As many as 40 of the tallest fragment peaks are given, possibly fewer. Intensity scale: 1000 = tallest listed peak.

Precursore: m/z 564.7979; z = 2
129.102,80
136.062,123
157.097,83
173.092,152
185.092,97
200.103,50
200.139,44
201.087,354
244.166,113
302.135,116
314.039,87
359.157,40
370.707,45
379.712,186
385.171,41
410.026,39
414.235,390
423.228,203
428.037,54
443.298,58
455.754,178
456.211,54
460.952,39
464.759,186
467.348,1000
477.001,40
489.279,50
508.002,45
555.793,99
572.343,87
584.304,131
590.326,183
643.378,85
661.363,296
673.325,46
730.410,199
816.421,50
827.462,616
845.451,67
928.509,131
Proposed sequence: AETPSAEAKPK
Assignment confidence: 99%
PTMs: none | Precursor error: -0.9 ppm | Share of listed intensity explained: 56% | Bonds covered: 7 of 10 | Measured neutral mass: 1127.581 Da
Matched peaks: [(827.462, "y8"), (414.235, "y8++"), (201.087, "b2"), (730.410, "y7"), (464.759, "y9++"), (455.754, "y9-H2O++"), (173.092, "a2"), (584.304, "internal PSAEAK"), (928.509, "y9"), (302.135, "b3"), (244.166, "y2"), (555.793, "prec-H2O++"), (185.092, "internal PS"), (572.343, "y5"), (643.378, "y6"), (157.097, "internal PS-CO"), (129.102, "y1-H2O"), (443.298, "y4"), (456.211, "internal PSAEA"), (200.139, "internal AK"), (385.171, "internal PSAE"), (359.157, "internal SAEA")]

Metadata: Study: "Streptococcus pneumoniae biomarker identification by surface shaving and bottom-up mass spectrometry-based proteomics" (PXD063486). Sample species: Streptococcus pneumoniae. Sample conditions: strain: CCUG 17113; material: intact cells (surface-shaved peptides); medium: Columbia agar with 5% horse blood; time: 18 h (stationary phase); extract: trypsin surface shaving; method: Orbitrap Fusion Lumos, DDA. Proteolytic enzyme: trypsin.